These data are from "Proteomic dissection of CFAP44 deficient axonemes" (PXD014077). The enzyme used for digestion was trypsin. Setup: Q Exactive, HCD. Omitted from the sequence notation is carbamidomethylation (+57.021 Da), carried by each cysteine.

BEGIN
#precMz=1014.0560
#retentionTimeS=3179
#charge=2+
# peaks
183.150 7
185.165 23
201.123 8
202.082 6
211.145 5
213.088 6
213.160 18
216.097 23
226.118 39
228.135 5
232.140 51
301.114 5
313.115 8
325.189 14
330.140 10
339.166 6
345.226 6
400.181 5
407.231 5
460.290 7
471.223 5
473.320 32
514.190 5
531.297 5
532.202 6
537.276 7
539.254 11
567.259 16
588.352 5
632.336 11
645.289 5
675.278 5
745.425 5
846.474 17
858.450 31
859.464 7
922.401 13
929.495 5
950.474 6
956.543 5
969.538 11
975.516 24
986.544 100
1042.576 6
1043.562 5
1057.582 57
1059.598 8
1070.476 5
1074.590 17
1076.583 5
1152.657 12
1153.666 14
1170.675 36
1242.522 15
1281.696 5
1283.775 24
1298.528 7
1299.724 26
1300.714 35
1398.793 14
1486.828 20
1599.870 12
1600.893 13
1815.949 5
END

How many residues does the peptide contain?
Residues: 19.

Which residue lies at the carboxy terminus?
Lysine, K.

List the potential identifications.
VISQNSDLLAPMAVDAVRK - very strong, 99%

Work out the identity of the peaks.
y9 at 986.54; y10 at 1057.58; y11 at 1170.68; y4 at 473.32; y12 at 1283.78; a2 at 185.17; b2 at 213.16; y13 at 1398.79; y11-NH3 at 1153.67; y11-H2O at 1152.66; y15 at 1599.87; y9-NH3 at 969.54; y5 at 588.35

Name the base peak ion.
For m/z 986.544, the assignment is y9: the last 9 residues (PMAVDAVRK), charge 1+.

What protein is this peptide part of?
T-complex protein 1 subunit delta (LMXM_21_1090, E9AV93), residues 175 to 193.

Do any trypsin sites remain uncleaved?
No cut occurred after R18, so the count is 1.

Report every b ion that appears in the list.
b2.